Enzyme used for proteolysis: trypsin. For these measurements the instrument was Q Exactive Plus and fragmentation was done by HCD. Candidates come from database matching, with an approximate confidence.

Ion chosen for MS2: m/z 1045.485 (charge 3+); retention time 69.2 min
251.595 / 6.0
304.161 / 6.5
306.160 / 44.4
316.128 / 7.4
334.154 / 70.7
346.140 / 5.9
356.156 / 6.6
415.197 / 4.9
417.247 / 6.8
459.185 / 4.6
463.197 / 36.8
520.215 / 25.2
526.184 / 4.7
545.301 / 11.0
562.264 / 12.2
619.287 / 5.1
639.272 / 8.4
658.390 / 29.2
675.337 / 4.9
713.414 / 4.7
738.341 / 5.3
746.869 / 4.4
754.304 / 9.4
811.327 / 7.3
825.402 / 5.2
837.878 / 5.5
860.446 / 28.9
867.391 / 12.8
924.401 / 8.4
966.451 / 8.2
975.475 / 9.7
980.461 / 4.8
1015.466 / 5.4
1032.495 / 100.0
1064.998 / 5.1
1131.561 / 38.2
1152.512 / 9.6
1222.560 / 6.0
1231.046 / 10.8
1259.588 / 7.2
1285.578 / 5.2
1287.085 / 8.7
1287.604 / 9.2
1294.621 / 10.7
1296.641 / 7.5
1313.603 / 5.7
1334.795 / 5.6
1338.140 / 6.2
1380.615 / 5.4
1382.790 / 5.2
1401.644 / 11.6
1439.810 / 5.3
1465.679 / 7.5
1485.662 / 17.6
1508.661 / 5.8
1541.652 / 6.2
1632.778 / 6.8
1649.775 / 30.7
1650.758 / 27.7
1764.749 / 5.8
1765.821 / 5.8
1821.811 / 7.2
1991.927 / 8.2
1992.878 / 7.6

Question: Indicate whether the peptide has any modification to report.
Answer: Affirmative: carbamidomethylation on D12.

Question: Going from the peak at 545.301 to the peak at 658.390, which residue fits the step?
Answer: Observed 113.089, residue mass 113.084, matched to leucine or isoleucine (L/I).

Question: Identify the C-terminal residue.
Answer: Arginine (R)

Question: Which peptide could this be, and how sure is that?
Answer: FWEVISDEHGID(cam)PSGNYVGDSDLQLER - very likely

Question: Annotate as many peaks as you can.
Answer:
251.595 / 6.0 none
304.161 / 6.5 y2
306.160 / 44.4 a2
316.128 / 7.4 int. WE
334.154 / 70.7 b2
346.140 / 5.9 none
356.156 / 6.6 int. PSGN
415.197 / 4.9 int. WEV
417.247 / 6.8 y3
459.185 / 4.6 none
463.197 / 36.8 b3
520.215 / 25.2 none
526.184 / 4.7 none
545.301 / 11.0 y4
562.264 / 12.2 b4
619.287 / 5.1 none
639.272 / 8.4 none
658.390 / 29.2 y5
675.337 / 4.9 none
713.414 / 4.7 none
738.341 / 5.3 none
746.869 / 4.4 none
754.304 / 9.4 none
811.327 / 7.3 none
825.402 / 5.2 none
837.878 / 5.5 none
860.446 / 28.9 y7
867.391 / 12.8 none
924.401 / 8.4 none
966.451 / 8.2 none
975.475 / 9.7 y8
980.461 / 4.8 none
1015.466 / 5.4 y9-NH3
1032.495 / 100.0 y9
1064.998 / 5.1 y19++
1131.561 / 38.2 y10
1152.512 / 9.6 none
1222.560 / 6.0 none
1231.046 / 10.8 none
1259.588 / 7.2 none
1285.578 / 5.2 none
1287.085 / 8.7 y23++
1287.604 / 9.2 none
1294.621 / 10.7 y11
1296.641 / 7.5 none
1313.603 / 5.7 b11
1334.795 / 5.6 none
1338.140 / 6.2 none
1380.615 / 5.4 none
1382.790 / 5.2 none
1401.644 / 11.6 none
1439.810 / 5.3 none
1465.679 / 7.5 y13
1485.662 / 17.6 b12
1508.661 / 5.8 none
1541.652 / 6.2 none
1632.778 / 6.8 none
1649.775 / 30.7 y15
1650.758 / 27.7 none
1764.749 / 5.8 none
1765.821 / 5.8 none
1821.811 / 7.2 y16
1991.927 / 8.2 y18
1992.878 / 7.6 none

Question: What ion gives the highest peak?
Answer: The ion observed at m/z 1032.495 is y9. It represents the last 9 residues (GDSDLQLER), charge 1+.

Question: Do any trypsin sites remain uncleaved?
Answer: It has none.